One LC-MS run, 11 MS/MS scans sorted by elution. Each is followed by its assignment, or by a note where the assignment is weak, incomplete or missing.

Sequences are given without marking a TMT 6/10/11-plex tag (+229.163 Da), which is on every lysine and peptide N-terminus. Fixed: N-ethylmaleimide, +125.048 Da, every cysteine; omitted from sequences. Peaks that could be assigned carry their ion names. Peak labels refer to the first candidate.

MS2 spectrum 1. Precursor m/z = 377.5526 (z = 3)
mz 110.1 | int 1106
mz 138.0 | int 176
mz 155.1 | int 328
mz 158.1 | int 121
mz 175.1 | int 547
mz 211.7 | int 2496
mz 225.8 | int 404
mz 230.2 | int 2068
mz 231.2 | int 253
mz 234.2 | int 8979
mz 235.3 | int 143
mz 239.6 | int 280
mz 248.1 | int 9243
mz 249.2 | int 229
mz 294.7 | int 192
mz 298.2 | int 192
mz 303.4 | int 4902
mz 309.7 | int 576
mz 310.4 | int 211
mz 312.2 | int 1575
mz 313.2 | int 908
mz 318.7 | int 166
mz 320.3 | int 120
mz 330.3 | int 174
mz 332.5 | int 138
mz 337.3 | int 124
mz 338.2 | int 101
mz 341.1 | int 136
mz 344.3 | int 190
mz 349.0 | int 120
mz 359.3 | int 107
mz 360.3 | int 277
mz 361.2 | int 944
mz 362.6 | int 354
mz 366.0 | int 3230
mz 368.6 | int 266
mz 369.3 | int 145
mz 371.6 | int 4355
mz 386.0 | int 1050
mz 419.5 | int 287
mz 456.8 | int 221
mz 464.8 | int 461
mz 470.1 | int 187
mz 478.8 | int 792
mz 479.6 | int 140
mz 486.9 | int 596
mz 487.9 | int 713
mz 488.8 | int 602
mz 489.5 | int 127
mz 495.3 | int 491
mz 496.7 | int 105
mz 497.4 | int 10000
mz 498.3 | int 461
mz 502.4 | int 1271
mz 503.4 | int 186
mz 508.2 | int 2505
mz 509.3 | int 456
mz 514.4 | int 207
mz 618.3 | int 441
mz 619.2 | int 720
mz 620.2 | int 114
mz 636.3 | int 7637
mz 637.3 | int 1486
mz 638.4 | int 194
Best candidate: not identified

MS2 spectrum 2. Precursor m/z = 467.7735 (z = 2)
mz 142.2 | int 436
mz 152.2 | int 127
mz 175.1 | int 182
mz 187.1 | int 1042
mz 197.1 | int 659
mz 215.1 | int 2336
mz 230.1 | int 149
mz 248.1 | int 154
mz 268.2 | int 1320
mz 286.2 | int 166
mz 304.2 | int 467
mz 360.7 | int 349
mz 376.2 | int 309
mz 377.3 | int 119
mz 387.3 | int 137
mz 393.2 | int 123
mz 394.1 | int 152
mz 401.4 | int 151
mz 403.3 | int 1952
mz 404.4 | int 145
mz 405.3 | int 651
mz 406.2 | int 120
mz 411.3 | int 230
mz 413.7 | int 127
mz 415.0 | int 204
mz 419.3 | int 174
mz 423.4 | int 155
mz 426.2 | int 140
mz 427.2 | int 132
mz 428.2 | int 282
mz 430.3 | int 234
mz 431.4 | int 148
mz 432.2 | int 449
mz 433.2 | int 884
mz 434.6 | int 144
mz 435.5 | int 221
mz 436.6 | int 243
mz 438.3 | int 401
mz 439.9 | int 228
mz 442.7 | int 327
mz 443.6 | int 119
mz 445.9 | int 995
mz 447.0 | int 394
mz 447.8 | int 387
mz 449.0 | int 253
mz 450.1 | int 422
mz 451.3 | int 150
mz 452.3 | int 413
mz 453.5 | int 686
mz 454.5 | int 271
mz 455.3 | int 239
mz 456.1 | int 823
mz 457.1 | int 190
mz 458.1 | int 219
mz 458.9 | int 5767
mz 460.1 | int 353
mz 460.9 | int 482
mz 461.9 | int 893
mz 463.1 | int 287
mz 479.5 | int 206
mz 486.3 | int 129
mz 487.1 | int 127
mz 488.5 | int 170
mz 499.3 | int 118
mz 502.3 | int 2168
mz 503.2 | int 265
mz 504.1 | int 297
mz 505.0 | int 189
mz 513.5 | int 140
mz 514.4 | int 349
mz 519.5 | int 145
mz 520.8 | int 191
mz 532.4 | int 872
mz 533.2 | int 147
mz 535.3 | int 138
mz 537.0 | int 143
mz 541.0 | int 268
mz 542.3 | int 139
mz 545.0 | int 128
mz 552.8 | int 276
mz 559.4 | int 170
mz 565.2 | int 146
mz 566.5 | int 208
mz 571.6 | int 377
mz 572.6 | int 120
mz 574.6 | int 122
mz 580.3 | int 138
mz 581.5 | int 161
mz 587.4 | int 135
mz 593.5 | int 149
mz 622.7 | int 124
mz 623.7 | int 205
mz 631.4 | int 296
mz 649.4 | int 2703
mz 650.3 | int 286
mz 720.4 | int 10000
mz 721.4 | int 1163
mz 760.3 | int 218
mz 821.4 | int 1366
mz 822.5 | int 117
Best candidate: unknown

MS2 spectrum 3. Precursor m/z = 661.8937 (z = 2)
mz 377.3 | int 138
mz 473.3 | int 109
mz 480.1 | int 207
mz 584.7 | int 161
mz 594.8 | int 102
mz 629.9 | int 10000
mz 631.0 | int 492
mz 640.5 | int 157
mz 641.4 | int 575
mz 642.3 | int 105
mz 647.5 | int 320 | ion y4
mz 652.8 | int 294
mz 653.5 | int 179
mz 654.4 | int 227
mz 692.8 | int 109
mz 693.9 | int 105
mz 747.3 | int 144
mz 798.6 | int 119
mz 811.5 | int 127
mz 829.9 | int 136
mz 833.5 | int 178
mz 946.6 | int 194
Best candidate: M(ox)LGEALSK
Est. probability: 0.40

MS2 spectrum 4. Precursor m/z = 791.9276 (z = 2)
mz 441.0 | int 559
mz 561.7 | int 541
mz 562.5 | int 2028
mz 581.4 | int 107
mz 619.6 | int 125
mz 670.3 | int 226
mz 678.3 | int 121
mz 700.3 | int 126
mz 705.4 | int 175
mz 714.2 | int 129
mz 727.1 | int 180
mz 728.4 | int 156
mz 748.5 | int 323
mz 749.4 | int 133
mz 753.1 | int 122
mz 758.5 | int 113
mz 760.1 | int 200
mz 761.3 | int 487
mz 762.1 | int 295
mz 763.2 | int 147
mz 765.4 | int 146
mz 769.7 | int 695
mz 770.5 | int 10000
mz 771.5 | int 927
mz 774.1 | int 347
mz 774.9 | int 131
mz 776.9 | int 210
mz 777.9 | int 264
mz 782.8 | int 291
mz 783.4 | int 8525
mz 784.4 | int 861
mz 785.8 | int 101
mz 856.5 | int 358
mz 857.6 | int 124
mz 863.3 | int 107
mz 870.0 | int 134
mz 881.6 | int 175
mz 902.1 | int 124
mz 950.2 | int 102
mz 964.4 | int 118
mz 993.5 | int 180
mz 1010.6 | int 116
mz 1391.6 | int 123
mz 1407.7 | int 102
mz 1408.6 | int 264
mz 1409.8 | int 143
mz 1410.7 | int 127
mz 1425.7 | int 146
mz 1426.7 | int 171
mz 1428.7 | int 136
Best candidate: unassigned

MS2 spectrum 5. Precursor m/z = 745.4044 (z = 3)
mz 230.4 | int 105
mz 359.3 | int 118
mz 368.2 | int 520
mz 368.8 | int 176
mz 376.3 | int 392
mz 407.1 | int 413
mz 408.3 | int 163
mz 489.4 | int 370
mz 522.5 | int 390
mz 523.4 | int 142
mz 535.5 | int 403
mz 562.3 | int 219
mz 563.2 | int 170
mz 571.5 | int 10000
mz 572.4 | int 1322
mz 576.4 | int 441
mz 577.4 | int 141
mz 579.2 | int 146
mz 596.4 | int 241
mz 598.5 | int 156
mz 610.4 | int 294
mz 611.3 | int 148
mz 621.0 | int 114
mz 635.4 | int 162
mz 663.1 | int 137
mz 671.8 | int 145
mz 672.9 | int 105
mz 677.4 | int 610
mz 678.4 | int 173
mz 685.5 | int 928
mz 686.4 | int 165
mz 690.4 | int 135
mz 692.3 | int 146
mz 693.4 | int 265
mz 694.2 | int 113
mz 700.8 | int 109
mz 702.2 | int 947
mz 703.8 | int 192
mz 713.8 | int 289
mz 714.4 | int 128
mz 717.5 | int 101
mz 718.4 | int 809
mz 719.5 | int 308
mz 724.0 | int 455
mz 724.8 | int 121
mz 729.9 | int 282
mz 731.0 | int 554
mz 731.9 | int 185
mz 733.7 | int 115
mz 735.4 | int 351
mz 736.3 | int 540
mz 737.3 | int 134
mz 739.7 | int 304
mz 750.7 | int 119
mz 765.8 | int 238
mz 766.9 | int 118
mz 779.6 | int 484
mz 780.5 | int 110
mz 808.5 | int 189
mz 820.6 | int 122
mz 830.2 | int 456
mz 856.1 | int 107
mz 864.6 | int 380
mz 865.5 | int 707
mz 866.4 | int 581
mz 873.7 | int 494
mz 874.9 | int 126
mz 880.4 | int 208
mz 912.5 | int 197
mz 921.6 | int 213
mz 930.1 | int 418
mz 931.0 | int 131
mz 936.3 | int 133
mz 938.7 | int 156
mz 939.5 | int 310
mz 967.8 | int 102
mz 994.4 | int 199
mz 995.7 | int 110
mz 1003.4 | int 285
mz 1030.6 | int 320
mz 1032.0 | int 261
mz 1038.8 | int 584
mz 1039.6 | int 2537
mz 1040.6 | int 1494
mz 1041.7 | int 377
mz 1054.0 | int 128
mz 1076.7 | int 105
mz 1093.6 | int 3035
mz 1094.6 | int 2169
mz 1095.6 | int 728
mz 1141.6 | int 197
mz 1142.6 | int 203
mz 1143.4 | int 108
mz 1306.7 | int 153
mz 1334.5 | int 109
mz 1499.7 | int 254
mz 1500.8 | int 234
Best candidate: no reliable match

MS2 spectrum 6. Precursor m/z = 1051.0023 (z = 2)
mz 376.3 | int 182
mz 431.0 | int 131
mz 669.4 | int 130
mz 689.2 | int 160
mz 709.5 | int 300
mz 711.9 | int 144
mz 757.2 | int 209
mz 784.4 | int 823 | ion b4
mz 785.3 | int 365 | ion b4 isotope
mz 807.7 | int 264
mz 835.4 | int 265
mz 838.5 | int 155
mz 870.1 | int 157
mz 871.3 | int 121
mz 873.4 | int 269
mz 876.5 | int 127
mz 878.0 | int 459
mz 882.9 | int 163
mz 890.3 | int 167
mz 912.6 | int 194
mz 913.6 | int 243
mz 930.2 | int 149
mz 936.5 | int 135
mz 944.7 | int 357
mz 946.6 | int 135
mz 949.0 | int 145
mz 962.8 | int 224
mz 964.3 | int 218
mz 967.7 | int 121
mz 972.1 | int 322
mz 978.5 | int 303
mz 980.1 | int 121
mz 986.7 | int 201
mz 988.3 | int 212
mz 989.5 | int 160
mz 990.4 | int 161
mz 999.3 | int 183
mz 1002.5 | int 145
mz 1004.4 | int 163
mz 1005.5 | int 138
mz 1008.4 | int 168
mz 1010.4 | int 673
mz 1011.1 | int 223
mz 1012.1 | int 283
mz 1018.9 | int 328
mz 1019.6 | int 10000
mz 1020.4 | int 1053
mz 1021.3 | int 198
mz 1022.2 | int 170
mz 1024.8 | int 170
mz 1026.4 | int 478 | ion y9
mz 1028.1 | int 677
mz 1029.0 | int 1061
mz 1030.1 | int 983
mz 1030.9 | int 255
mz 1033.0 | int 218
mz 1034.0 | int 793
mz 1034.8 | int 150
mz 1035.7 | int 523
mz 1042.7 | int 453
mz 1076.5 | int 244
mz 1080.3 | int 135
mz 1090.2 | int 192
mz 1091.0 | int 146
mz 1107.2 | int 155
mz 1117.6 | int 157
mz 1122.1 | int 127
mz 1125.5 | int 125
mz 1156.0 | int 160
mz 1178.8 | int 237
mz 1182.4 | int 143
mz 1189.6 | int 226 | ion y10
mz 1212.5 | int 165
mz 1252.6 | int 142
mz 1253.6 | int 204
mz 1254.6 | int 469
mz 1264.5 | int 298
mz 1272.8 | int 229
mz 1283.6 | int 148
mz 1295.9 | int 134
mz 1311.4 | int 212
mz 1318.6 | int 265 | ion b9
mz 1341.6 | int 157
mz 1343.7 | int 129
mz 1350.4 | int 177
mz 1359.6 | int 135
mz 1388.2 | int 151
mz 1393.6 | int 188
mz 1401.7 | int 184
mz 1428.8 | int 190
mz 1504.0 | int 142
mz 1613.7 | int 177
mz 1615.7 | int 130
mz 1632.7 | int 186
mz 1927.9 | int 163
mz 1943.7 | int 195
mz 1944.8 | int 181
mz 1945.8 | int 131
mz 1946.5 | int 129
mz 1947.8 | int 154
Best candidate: FYEDQYGVSLFNSM(ox)R
Est. probability: 0.35

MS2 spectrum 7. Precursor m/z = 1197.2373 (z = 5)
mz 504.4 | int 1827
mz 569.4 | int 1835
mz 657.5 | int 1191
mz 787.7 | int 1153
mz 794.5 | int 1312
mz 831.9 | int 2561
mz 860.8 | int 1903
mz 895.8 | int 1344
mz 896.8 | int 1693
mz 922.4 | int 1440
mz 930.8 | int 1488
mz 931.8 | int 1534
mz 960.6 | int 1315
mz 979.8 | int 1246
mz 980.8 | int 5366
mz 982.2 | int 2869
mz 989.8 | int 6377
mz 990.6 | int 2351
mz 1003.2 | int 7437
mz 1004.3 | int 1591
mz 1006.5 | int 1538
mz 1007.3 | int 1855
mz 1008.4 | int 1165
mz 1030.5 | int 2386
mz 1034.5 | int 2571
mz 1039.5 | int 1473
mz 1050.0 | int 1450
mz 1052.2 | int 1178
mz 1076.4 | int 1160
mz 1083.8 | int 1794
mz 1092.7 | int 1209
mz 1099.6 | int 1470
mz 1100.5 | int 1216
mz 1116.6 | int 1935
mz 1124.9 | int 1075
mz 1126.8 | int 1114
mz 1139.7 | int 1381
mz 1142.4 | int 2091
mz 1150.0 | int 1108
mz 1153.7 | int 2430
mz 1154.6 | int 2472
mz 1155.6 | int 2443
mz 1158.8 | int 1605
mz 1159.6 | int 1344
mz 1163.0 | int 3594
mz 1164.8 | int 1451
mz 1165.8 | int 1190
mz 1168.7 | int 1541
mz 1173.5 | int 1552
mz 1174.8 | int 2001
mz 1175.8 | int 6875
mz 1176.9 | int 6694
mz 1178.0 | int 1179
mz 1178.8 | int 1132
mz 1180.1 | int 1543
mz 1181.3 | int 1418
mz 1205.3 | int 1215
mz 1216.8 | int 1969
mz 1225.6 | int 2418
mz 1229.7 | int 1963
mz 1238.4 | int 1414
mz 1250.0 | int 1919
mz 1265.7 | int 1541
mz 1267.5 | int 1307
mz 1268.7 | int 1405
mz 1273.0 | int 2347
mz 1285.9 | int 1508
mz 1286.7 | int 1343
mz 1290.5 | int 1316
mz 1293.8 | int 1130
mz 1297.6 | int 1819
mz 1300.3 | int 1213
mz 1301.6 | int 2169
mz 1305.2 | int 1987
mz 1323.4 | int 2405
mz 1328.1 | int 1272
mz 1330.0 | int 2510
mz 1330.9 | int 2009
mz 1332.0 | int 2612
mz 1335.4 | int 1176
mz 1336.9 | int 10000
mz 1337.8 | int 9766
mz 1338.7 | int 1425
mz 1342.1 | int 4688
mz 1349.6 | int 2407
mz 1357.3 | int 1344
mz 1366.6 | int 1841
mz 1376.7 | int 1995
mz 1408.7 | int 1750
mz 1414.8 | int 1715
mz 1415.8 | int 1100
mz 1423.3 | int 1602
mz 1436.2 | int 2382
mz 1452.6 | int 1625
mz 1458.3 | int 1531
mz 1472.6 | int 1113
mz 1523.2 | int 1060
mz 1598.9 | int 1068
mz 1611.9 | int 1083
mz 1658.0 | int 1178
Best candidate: no peptide assigned

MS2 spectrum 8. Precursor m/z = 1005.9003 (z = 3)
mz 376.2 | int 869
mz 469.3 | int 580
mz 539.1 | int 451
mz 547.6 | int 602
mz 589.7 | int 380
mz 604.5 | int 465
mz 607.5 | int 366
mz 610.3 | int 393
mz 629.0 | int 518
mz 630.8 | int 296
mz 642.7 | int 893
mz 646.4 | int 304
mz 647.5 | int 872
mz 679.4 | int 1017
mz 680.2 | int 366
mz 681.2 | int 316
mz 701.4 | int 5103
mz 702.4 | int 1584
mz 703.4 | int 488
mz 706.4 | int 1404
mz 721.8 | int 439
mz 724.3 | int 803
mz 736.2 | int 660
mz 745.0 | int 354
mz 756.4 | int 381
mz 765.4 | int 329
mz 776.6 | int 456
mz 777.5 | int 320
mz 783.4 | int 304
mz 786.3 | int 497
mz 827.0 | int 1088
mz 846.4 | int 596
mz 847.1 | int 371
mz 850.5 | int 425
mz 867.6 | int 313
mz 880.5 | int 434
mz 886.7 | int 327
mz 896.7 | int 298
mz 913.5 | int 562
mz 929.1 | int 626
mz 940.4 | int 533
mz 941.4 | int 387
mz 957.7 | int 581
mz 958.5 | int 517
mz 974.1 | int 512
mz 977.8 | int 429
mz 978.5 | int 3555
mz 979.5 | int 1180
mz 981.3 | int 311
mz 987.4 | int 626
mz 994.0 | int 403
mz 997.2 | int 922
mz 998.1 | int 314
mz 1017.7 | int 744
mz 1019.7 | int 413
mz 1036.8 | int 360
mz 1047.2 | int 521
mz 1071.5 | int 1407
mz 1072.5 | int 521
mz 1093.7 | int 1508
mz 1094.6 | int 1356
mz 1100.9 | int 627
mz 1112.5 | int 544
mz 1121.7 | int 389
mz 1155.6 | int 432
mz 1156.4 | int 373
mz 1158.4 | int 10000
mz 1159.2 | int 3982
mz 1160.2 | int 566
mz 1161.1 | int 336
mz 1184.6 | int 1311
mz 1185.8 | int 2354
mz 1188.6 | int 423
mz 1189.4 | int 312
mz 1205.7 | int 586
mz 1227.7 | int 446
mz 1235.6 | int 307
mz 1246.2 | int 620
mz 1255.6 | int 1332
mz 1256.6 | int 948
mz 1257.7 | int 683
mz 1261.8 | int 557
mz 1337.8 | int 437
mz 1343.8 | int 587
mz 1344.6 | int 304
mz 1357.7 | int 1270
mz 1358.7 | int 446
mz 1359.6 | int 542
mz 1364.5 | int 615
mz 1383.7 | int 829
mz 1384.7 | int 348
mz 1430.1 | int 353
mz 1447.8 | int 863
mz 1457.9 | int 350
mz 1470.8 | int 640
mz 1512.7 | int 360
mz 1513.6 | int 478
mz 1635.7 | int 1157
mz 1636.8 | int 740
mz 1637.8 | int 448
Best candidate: no reliable match

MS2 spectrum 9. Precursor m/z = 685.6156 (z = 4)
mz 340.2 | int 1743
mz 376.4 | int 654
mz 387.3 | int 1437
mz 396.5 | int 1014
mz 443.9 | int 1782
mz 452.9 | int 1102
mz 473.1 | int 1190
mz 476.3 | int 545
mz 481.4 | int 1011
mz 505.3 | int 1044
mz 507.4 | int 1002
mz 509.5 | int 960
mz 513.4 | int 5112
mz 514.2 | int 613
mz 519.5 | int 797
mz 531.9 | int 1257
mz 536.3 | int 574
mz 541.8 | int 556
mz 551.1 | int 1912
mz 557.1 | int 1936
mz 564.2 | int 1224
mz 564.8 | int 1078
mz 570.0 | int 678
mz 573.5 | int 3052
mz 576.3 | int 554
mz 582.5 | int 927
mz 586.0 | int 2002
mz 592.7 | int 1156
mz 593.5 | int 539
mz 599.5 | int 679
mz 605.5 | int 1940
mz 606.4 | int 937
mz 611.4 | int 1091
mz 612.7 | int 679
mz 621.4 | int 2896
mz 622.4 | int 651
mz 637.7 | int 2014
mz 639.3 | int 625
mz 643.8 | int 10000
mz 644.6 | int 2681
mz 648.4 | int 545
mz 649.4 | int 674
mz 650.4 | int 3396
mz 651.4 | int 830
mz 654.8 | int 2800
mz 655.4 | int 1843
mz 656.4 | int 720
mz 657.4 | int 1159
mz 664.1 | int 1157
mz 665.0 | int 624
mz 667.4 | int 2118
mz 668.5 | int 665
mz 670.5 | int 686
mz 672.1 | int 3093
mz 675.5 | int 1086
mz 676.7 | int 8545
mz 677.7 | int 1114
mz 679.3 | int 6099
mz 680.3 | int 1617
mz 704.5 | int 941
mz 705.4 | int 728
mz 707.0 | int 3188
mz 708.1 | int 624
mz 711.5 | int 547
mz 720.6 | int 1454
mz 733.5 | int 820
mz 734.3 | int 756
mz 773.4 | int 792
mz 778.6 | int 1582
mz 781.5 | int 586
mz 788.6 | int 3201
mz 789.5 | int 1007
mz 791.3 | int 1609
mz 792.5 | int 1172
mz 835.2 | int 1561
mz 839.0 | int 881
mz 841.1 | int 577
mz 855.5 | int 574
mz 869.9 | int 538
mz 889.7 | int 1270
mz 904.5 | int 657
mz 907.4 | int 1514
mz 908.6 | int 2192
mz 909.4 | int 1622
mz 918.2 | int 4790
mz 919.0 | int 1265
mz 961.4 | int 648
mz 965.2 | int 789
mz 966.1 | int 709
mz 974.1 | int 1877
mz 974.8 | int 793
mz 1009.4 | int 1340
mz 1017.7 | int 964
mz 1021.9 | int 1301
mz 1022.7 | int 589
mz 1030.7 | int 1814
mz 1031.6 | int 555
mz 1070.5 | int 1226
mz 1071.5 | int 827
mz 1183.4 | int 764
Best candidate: none found

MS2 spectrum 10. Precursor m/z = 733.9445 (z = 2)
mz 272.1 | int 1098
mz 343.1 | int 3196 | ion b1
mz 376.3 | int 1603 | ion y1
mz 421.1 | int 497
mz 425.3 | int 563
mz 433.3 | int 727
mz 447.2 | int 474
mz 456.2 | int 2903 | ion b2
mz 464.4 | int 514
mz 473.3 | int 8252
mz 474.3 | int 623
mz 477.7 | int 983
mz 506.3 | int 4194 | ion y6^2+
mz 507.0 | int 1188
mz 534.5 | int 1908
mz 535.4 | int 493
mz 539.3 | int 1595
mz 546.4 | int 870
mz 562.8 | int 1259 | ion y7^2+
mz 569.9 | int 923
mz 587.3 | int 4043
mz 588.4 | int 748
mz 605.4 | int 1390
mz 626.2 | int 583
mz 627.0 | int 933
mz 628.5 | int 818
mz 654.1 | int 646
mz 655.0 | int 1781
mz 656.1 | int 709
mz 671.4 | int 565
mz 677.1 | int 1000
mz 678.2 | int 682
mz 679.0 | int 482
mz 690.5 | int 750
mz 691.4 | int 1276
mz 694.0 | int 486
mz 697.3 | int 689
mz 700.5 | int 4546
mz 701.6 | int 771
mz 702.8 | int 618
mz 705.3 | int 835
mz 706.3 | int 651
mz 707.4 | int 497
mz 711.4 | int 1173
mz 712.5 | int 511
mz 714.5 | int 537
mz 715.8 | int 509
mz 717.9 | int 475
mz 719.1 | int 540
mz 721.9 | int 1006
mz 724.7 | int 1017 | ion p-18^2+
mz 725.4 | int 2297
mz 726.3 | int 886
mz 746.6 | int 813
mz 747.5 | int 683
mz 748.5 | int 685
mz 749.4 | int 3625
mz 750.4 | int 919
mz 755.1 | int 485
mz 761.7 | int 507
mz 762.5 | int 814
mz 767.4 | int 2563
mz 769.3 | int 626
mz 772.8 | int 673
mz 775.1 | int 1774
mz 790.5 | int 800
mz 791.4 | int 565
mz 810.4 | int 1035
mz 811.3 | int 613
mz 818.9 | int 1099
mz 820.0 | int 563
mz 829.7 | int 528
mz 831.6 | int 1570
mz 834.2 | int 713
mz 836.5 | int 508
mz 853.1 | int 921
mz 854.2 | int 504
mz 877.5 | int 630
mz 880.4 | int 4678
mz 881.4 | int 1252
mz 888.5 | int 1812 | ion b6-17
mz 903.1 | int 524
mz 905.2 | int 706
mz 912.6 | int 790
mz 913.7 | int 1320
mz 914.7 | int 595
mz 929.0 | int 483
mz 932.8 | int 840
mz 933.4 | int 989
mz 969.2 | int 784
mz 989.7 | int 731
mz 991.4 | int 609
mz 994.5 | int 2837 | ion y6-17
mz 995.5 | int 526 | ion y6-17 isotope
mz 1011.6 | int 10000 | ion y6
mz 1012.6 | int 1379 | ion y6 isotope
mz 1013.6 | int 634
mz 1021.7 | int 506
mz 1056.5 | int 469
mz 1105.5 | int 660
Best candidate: LLQAYSWK
Est. probability: 0.40

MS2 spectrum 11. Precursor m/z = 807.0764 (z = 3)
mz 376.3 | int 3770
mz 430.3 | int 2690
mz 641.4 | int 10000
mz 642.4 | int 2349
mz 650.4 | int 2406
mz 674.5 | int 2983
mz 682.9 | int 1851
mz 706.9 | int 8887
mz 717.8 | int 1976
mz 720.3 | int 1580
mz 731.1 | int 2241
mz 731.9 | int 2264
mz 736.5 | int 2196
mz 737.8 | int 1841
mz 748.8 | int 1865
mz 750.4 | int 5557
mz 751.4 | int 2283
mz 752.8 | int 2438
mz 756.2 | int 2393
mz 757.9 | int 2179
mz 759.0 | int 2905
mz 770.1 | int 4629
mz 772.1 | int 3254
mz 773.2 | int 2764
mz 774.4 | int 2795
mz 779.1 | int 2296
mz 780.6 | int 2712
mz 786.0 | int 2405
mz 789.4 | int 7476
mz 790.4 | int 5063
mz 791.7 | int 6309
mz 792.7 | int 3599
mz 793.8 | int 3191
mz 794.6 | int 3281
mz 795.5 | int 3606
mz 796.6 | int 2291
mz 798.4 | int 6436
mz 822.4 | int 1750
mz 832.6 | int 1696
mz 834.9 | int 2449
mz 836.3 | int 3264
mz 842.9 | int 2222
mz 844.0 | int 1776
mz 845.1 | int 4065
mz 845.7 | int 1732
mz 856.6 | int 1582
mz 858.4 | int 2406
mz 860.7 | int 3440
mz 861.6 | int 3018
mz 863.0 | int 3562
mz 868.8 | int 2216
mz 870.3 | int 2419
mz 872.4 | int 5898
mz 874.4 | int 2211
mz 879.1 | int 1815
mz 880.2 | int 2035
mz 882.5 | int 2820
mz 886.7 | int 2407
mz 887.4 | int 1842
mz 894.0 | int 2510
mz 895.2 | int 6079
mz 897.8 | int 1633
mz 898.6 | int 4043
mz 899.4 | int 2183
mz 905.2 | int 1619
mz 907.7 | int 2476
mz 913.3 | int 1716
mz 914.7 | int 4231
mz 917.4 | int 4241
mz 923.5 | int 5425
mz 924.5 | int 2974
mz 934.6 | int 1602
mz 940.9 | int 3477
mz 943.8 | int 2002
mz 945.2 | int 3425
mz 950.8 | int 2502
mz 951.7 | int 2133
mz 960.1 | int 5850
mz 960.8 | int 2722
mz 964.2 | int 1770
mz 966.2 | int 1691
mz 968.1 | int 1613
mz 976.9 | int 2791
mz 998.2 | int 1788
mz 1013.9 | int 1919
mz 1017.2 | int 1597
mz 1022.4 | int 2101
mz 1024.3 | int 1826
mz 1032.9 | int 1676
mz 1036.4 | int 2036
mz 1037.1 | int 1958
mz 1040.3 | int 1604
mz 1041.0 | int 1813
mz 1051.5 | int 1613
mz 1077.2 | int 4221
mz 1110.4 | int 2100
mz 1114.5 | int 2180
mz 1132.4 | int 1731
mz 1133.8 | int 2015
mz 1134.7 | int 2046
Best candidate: unknown

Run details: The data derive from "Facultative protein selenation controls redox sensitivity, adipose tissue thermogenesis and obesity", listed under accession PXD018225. Sample from Mus musculus. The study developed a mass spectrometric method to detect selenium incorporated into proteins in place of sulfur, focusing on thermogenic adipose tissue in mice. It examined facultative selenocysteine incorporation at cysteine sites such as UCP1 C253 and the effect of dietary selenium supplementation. Protease for the digest: trypsin. The spectra come from LTQ Orbitrap Velos, and fragmentation was by CID. Fragment m/z values are accurate only to about 0.5.